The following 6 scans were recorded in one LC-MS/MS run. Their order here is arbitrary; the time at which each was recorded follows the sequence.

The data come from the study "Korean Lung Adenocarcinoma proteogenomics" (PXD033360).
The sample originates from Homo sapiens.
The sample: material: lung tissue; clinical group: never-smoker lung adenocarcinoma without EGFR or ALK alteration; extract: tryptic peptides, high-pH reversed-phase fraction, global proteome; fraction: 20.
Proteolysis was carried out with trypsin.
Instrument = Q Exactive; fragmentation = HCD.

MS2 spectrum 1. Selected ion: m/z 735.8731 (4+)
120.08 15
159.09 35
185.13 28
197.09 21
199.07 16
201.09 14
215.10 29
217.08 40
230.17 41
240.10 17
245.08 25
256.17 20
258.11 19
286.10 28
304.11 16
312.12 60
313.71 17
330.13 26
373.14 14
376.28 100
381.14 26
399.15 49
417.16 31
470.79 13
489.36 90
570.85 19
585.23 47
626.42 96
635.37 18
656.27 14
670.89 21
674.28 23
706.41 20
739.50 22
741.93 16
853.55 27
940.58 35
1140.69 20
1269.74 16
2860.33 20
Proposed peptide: [Acetyl]-ATDSWALAVDEQEAAAESLSNLHLK[TMT6plex]
Posterior probability: 99%
Peak labels:
120.08 15 n/a
159.09 35 immonium W
185.13 28 int AL
197.09 21 b2-18
199.07 16 int TD-18
201.09 14 int EA
215.10 29 b2
217.08 40 int TD
230.17 41 tag ion
240.10 17 int EQ-18
245.08 25 int DE
256.17 20 int ALA
258.11 19 int EQ
286.10 28 int TDS-18
304.11 16 int TDS
312.12 60 b3-18
313.71 17 y3^2
330.13 26 b3
373.14 14 int DEQ
376.28 100 y1
381.14 26 n/a
399.15 49 b4-18
417.16 31 b4
470.79 13 y6^2
489.36 90 y2
570.85 19 y8^2
585.23 47 b5-18
626.42 96 y3
635.37 18 y9^2
656.27 14 b6-18
670.89 21 y10^2
674.28 23 b6
706.41 20 y11^2
739.50 22 y4
741.93 16 y12^2
853.55 27 y5
940.58 35 y6
1140.69 20 y8
1269.74 16 y9
2860.33 20 n/a
RT: 178.9 min

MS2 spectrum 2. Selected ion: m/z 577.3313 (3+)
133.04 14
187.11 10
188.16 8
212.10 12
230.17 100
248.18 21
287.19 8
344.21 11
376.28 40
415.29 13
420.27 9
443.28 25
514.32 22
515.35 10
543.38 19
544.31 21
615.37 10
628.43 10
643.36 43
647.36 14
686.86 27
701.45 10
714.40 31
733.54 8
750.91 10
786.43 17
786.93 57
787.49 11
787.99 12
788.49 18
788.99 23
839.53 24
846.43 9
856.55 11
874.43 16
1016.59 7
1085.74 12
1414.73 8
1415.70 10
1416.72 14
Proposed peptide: [TMT6plex]-GGVAEAC[Carbamidomethyl]PNIRK[TMT6plex]
Posterior probability: 99%
Peak labels:
133.04 14 immonium C(cam)
187.11 10 n/a
188.16 8 n/a
212.10 12 n/a
230.17 100 tag ion
248.18 21 n/a
287.19 8 b1
344.21 11 b2
376.28 40 y1
415.29 13 a3
420.27 9 y5-17^2
443.28 25 b3
514.32 22 b4
515.35 10 y2-17
543.38 19 n/a
544.31 21 y7^2
615.37 10 a5
628.43 10 y3-17
643.36 43 b5
647.36 14 n/a
686.86 27 n/a
701.45 10 n/a
714.40 31 b6
733.54 8 n/a
750.91 10 n/a
786.43 17 n/a
786.93 57 n/a
787.49 11 n/a
787.99 12 n/a
788.49 18 n/a
788.99 23 n/a
839.53 24 y5-17
846.43 9 a7
856.55 11 y5
874.43 16 b7
1016.59 7 y6
1085.74 12 n/a
1414.73 8 n/a
1415.70 10 n/a
1416.72 14 n/a
RT: 99.8 min

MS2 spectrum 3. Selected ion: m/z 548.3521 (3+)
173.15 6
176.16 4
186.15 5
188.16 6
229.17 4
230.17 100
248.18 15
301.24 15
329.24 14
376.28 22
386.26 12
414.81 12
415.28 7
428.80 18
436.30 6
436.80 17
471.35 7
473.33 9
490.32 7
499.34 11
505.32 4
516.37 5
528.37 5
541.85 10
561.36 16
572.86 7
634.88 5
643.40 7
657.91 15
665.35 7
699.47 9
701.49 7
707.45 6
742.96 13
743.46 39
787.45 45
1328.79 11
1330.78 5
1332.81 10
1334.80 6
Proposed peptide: [TMT6plex]-VGLK[TMT6plex]PEANK[TMT6plex]
Posterior probability: 99%
Peak labels:
173.15 6 n/a
176.16 4 n/a
186.15 5 n/a
188.16 6 n/a
229.17 4 n/a
230.17 100 tag ion
248.18 15 n/a
301.24 15 a1
329.24 14 b1
376.28 22 y1
386.26 12 b2
414.81 12 n/a
415.28 7 n/a
428.80 18 b4^2
436.30 6 n/a
436.80 17 n/a
471.35 7 a3
473.33 9 n/a
490.32 7 y2
499.34 11 b3
505.32 4 n/a
516.37 5 n/a
528.37 5 int GLK[TMT6plex]
541.85 10 b6^2
561.36 16 y3
572.86 7 y6^2
634.88 5 n/a
643.40 7 n/a
657.91 15 y8^2
665.35 7 n/a
699.47 9 n/a
701.49 7 n/a
707.45 6 n/a
742.96 13 n/a
743.46 39 n/a
787.45 45 y5
1328.79 11 n/a
1330.78 5 n/a
1332.81 10 n/a
1334.80 6 n/a
RT: 106.4 min

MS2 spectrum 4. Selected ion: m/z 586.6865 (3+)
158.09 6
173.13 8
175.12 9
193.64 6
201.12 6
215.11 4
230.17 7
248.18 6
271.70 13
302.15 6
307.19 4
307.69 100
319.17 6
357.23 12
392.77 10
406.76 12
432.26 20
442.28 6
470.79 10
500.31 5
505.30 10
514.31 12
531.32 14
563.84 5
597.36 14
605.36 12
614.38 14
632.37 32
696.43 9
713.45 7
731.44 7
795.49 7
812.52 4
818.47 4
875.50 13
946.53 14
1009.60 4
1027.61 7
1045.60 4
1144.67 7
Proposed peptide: [TMT6plex]-RLDVVAGSVTVLSGR
Posterior probability: 99%
Peak labels:
158.09 6 y1-17
173.13 8 int VT-28
175.12 9 y1
193.64 6 b1^2
201.12 6 int VT
215.11 4 y2-17
230.17 7 tag ion
248.18 6 n/a
271.70 13 n/a
302.15 6 y3-17
307.19 4 n/a
307.69 100 b3^2
319.17 6 y3
357.23 12 b4^2
392.77 10 n/a
406.76 12 b5^2
432.26 20 y4
442.28 6 b6^2
470.79 10 b7^2
500.31 5 n/a
505.30 10 b8-18^2
514.31 12 b8^2
531.32 14 y5
563.84 5 b9^2
597.36 14 b3-17
605.36 12 b10-18^2
614.38 14 b3
632.37 32 y6
696.43 9 b4-17
713.45 7 b4
731.44 7 y7
795.49 7 b5-17
812.52 4 b5
818.47 4 y8
875.50 13 y9
946.53 14 y10
1009.60 4 b8-18
1027.61 7 b8
1045.60 4 y11
1144.67 7 y12
RT: 142.5 min

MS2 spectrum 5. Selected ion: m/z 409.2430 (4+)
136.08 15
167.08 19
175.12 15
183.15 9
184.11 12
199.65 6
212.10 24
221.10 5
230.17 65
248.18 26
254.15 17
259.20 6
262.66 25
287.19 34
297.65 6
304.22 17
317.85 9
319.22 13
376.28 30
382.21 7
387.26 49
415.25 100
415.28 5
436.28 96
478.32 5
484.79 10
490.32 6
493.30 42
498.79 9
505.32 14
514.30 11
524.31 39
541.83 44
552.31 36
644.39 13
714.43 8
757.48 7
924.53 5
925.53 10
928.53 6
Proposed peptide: [TMT6plex]-GQHPNPLREK[TMT6plex]
Posterior probability: 99%
Peak labels:
136.08 15 n/a
167.08 19 n/a
175.12 15 n/a
183.15 9 n/a
184.11 12 int PN-28
199.65 6 n/a
212.10 24 int PN
221.10 5 n/a
230.17 65 tag ion
248.18 26 n/a
254.15 17 n/a
259.20 6 a1
262.66 25 n/a
287.19 34 b1
297.65 6 n/a
304.22 17 n/a
317.85 9 n/a
319.22 13 n/a
376.28 30 y1
382.21 7 b5^2
387.26 49 a2
415.25 100 b2
415.28 5 n/a
436.28 96 y5^2
478.32 5 n/a
484.79 10 y6-17^2
490.32 6 n/a
493.30 42 y6^2
498.79 9 n/a
505.32 14 y2
514.30 11 n/a
524.31 39 a3
541.83 44 y7^2
552.31 36 b3
644.39 13 y3-17
714.43 8 n/a
757.48 7 y4-17
924.53 5 n/a
925.53 10 n/a
928.53 6 n/a
RT: 78.8 min

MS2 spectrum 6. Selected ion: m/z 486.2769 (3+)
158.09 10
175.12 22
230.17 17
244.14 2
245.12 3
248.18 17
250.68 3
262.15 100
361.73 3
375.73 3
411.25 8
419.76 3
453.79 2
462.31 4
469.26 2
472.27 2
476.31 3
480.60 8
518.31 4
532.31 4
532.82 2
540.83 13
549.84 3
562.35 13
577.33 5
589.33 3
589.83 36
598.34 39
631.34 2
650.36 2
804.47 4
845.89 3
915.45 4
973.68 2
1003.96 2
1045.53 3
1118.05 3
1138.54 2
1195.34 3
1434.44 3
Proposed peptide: [TMT6plex]-RRPGAALEDSR
Posterior probability: 99%
Peak labels:
158.09 10 y1-17
175.12 22 y1
230.17 17 tag ion
244.14 2 y2-18
245.12 3 y2-17
248.18 17 n/a
250.68 3 n/a
262.15 100 y2
361.73 3 n/a
375.73 3 b5-17^2
411.25 8 b6-17^2
419.76 3 b6^2
453.79 2 n/a
462.31 4 n/a
469.26 2 n/a
472.27 2 n/a
476.31 3 b7^2
480.60 8 precursor-17^3
518.31 4 n/a
532.31 4 b8-17^2
532.82 2 n/a
540.83 13 b8^2
549.84 3 n/a
562.35 13 n/a
577.33 5 n/a
589.33 3 n/a
589.83 36 b9-17^2
598.34 39 b9^2
631.34 2 n/a
650.36 2 n/a
804.47 4 n/a
845.89 3 n/a
915.45 4 y9
973.68 2 n/a
1003.96 2 n/a
1045.53 3 n/a
1118.05 3 n/a
1138.54 2 n/a
1195.34 3 n/a
1434.44 3 n/a
RT: 64.9 min